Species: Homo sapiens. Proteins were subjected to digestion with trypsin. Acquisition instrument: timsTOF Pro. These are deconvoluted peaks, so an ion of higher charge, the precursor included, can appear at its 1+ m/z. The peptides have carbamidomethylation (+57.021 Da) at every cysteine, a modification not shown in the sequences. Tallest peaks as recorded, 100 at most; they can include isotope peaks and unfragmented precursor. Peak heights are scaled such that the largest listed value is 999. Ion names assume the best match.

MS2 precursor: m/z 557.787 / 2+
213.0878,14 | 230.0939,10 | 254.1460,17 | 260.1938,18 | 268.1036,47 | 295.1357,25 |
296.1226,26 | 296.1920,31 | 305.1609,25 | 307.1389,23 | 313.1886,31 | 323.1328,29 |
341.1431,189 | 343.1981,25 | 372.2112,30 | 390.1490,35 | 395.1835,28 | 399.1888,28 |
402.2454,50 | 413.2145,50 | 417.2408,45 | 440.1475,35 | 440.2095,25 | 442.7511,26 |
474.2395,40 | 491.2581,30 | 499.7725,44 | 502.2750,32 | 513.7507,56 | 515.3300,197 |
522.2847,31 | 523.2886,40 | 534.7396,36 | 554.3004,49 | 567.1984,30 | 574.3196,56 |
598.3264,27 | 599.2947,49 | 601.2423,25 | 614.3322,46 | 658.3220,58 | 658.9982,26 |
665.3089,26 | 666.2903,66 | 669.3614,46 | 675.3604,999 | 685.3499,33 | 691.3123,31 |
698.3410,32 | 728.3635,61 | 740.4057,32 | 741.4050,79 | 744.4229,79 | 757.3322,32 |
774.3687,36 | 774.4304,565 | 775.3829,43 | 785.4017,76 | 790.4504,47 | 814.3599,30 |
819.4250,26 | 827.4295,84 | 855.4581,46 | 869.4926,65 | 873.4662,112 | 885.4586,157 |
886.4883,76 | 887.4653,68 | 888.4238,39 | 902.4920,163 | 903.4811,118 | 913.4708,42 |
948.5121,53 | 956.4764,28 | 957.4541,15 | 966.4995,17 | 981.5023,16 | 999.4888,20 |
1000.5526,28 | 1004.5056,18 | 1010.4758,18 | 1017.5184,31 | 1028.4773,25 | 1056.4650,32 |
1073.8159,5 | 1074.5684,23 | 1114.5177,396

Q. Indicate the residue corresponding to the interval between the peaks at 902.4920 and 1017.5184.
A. The observed gap, 115.0264, agrees with the residue mass of aspartate (D), 115.0269.

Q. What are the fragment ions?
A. 213.0878 (b2), 323.1328 (b3-H2O), 341.1431 (b3), 402.2454 (y3), 440.2095 (b4), 515.3300 (y4), 658.3220 (y5-NH3), 675.3604 (y5), 774.4304 (y6), 885.4586 (y7-NH3), 902.4920 (y7), 999.4888 (y8-H2O), 1017.5184 (y8)

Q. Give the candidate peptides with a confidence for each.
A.
* [Delta:H(2)C(2)]-ADQVCINLR [very likely, 85%]

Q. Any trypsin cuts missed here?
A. None present.

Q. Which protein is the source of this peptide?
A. EGF-containing fibulin-like extracellular matrix protein 1 (EFEMP1, Q12805), residues 186 to 194.